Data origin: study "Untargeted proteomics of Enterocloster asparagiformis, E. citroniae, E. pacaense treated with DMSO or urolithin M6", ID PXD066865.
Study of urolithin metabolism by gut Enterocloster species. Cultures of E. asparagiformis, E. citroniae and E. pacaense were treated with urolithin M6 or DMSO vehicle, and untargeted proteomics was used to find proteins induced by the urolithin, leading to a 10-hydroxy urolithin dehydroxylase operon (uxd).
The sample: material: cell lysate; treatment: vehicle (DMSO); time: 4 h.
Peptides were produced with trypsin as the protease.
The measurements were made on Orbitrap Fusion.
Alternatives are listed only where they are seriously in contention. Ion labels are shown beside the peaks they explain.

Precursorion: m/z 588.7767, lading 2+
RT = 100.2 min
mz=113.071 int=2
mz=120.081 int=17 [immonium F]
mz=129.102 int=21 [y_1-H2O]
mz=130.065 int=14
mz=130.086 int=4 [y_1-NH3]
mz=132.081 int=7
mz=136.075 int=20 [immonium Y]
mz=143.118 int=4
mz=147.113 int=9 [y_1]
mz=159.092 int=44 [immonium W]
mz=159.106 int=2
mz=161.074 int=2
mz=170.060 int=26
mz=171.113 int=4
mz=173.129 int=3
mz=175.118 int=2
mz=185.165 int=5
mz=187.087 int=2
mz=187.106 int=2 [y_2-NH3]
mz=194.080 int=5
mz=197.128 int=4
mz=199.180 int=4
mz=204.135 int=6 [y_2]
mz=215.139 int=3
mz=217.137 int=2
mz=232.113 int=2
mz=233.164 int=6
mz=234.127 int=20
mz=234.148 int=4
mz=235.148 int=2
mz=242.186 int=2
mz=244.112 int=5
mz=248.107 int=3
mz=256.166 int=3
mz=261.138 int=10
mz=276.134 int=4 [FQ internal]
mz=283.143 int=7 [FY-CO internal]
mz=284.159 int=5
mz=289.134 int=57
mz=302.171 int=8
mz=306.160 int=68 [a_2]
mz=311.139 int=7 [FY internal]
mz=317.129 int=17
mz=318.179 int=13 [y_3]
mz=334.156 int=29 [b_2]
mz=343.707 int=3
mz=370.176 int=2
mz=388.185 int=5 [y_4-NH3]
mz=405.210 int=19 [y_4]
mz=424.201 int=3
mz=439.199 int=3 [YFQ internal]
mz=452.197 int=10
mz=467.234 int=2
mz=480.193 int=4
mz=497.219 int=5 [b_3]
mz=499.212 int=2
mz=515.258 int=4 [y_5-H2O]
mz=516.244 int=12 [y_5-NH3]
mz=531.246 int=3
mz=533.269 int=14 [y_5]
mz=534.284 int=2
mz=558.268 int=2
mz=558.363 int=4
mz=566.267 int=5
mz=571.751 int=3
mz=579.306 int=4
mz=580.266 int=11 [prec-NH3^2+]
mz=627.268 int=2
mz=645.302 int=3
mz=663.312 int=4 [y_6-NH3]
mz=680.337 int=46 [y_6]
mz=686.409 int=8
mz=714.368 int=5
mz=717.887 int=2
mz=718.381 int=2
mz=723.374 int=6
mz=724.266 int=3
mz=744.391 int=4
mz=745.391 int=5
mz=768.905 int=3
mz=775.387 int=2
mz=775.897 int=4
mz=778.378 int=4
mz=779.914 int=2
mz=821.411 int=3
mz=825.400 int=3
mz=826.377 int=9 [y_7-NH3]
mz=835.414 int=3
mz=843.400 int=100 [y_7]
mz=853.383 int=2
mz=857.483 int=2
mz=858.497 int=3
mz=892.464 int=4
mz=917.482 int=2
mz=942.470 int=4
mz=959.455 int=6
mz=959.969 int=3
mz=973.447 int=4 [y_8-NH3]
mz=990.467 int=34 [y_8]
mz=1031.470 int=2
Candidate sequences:
- WFYFQSNGK 99%
Mods: none; Calculated mass: 1175.5400 Da; Cleavages seen: 8 of 8; Measured neutral mass: 1175.539 Da